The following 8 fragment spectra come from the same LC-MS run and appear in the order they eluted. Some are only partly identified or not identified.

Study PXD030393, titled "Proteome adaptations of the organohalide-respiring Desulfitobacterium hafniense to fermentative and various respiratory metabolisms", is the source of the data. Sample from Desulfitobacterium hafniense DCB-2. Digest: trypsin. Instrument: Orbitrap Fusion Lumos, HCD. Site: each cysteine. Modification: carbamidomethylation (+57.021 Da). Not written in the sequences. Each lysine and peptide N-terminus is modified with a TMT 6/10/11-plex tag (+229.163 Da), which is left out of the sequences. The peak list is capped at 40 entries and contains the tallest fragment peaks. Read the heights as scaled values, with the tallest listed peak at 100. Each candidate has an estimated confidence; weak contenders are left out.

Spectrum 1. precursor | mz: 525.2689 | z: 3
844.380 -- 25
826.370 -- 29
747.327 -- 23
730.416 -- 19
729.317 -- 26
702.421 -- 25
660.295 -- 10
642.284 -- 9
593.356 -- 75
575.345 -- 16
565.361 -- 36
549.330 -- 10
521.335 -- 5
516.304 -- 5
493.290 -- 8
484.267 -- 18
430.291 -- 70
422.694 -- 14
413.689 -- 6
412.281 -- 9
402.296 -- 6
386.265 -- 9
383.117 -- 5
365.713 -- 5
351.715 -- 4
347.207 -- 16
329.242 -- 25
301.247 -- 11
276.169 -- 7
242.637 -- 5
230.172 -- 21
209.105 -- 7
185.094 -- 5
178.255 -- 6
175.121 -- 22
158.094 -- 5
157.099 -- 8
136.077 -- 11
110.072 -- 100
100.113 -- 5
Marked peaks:
immonium H	110.07
immonium Y	136.08
internal PS-CO	157.10
y1-NH3	158.09
y1	175.12
internal PS	185.09
tag ion	230.17
y2	276.17
a1	301.25
b1	329.24
y3	347.21
b4(2+)	365.71
a2	402.30
b2-H2O	412.28
y7-H2O(2+)	413.69
y7(2+)	422.69
b2	430.29
a3	565.36
b3-H2O	575.35
b3	593.36
y5-H2O	642.28
y5	660.30
a4	702.42
y6-H2O	729.32
b4	730.42
y6	747.33
y7-H2O	826.37
y7	844.38
Sequence: VTYHPSCH(+15.99)ATR
Conf.: 0.65
Runners-up: VTYHP(+15.99)SCHATR (0.05)

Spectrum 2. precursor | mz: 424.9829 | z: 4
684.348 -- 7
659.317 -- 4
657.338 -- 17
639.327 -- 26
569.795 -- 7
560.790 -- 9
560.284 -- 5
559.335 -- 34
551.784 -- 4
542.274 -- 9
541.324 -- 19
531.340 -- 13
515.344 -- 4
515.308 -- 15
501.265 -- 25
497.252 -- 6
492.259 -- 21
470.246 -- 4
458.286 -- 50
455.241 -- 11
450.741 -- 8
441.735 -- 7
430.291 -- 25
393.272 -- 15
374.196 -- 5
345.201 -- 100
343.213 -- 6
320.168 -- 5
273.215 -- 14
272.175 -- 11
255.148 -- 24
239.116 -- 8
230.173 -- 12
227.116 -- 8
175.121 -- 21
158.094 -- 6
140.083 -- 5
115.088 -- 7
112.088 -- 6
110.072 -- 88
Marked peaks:
immonium H	110.07
immonium R-NH3	112.09
y1-NH3	158.09
y1	175.12
tag ion	230.17
internal TH	239.12
y2-NH3	255.15
y2	272.18
y6-H2O(2+)	320.17
y3	343.21
b1	345.20
a2	430.29
y8-H2O(2+)	441.74
y8(2+)	450.74
b2	458.29
y9-H2O(2+)	492.26
y9(2+)	501.27
a3	531.34
b3-H2O	541.32
b3	559.34
y10-H2O(2+)	560.79
y10(2+)	569.80
y6-H2O	639.33
y6	657.34
Sequence: DLTHTSRP(+15.99)SNAPR
Conf.: 0.50

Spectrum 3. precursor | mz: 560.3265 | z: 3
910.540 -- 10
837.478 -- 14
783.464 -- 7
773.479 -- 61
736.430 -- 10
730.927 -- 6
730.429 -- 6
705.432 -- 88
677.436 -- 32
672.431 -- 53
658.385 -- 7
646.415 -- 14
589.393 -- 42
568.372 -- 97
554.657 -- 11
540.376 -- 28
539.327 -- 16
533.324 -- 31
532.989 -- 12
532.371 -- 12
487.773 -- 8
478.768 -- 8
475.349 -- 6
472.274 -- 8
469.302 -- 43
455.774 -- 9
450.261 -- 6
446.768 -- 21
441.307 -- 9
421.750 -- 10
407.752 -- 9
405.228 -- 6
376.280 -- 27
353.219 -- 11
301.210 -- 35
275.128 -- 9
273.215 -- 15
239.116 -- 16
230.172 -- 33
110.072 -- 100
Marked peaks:
immonium H	110.07
tag ion	230.17
internal HT	239.12
a1	273.22
internal HH	275.13
b1	301.21
b5(2+)	353.22
y1	376.28
internal PAVH	405.23
b6(2+)	421.75
a3	441.31
y7-CH4SO(2+)	455.77
b3	469.30
b7(2+)	472.27
y2	475.35
y7-H2O(2+)	478.77
y7(2+)	487.77
y3	532.37
a4	540.38
b4	568.37
y4	589.39
y5-CH4SO	672.43
a5	677.44
b5	705.43
y5	736.43
y6-CH4SO	773.48
y6	837.48
y7-CH4SO	910.54
Sequence: APAVHHTM(+15.99)GGVK
Conf.: 0.99
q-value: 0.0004

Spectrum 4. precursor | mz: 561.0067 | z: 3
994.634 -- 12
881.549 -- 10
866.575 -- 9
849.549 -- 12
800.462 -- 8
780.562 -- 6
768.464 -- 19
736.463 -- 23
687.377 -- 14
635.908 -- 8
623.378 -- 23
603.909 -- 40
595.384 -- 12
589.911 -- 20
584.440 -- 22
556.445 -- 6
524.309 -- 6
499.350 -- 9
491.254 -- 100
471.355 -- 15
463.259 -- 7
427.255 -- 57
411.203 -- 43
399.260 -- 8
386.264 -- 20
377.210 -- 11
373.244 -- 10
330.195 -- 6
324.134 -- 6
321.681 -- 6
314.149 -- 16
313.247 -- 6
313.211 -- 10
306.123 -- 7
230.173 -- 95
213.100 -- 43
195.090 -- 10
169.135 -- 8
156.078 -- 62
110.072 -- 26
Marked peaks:
immonium H	110.07
y1	156.08
y2-H2O	195.09
y2	213.10
tag ion	230.17
y3	314.15
b1	377.21
y4	411.20
b2-CH4SO	427.26
a2	463.26
internal LK	471.36
b2	491.25
b3-CH4SO	524.31
internal LLK	584.44
b4-CH4SO	623.38
b7(2+)	635.91
b4	687.38
b5-CH4SO	736.46
y5	768.46
internal PVLLK	780.56
b5	800.46
b6-CH4SO	849.55
y6	881.55
y7	994.63
Sequence: M(+15.99)NPVLLKPTGH
Conf.: 0.99
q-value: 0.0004

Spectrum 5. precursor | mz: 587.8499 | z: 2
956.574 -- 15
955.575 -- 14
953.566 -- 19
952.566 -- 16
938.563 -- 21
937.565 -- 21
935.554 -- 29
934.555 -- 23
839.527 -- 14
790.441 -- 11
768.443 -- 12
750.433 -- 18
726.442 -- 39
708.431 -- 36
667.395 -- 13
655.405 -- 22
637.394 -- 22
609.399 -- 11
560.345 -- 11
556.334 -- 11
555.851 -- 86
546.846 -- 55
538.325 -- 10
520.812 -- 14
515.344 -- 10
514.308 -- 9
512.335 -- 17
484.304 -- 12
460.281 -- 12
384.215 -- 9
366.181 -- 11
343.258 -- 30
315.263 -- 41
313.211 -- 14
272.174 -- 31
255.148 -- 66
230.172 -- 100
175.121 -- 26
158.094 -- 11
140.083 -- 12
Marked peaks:
y1-NH3	158.09
y1	175.12
tag ion	230.17
y2-NH3	255.15
y2	272.17
a1	315.26
b1	343.26
y5-NH3	538.33
b5	790.44
Sequence: LM(+31.99)NVALPR
Conf.: 0.90
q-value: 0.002

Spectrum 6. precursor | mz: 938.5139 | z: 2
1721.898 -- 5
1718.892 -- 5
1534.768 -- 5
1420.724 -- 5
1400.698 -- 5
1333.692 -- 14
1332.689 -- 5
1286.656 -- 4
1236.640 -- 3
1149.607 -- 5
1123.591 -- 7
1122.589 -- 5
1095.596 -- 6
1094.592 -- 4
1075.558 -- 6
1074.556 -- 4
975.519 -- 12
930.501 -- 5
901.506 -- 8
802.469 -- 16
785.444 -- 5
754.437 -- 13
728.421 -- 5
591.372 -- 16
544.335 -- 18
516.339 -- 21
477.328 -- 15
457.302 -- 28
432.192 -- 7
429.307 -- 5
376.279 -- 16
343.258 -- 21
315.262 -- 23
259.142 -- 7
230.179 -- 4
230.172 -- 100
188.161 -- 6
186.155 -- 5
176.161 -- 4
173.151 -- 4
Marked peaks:
tag ion	230.17
a1	315.26
b1	343.26
y1	376.28
a2	429.31
internal PSGW(+3.99)	432.19
b2	457.30
y2	477.33
a3	516.34
b3	544.34
y3	591.37
b5	728.42
y4	754.44
b6	785.44
y5	901.51
b7	975.52
y6-NH3	1074.56
a8	1094.59
b8	1122.59
y9	1332.69
Sequence: INSPSGW(+3.99)FYNTK
Conf.: 0.90
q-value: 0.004

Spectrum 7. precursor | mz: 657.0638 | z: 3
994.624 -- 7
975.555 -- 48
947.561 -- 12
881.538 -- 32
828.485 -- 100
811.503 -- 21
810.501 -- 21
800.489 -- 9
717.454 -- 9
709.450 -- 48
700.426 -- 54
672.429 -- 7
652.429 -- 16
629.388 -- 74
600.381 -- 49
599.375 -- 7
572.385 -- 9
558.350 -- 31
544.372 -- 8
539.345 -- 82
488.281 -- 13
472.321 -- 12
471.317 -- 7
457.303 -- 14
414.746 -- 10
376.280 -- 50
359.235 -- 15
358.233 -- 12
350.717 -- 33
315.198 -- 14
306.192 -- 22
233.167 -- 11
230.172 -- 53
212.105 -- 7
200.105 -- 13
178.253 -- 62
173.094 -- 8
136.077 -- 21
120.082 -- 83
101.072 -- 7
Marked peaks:
immonium Q	101.07
immonium F	120.08
immonium Y	136.08
internal AT	173.09
internal AQ	200.11
tag ion	230.17
y1	376.28
b3	457.30
y2	539.35
b4	558.35
b5	629.39
y3	652.43
a6	672.43
b6	700.43
y4	709.45
a7	800.49
y5	810.50
y5 iso1	811.50
b7	828.49
y6	881.54
a8	947.56
b8	975.56
y7	994.62
Sequence: GVATAAQFIATGIYK
Conf.: 0.98
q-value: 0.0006

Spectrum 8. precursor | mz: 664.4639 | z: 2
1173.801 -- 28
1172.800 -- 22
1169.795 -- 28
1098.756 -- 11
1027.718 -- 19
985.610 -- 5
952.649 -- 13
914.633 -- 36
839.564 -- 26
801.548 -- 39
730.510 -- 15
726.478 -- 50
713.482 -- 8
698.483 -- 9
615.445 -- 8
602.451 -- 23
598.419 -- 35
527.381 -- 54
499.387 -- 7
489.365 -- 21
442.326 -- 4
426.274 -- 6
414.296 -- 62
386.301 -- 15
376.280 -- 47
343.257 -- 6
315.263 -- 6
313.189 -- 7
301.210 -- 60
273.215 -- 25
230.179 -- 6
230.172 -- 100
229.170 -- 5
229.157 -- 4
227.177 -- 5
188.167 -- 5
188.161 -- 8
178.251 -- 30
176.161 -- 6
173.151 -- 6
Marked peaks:
internal IL	227.18
tag ion	230.17
a1	273.22
b1	301.21
internal LAQ	313.19
y1	376.28
a2	386.30
b2	414.30
internal ILAQ	426.27
y2	489.37
a3	499.39
b3	527.38
b4	598.42
y3	602.45
a5	698.48
y4-NH3	713.48
b5	726.48
y4	730.51
y5	801.55
b6	839.56
y6	914.63
b7	952.65
y7	1027.72
Sequence: AILAQLLK
Conf.: 0.99
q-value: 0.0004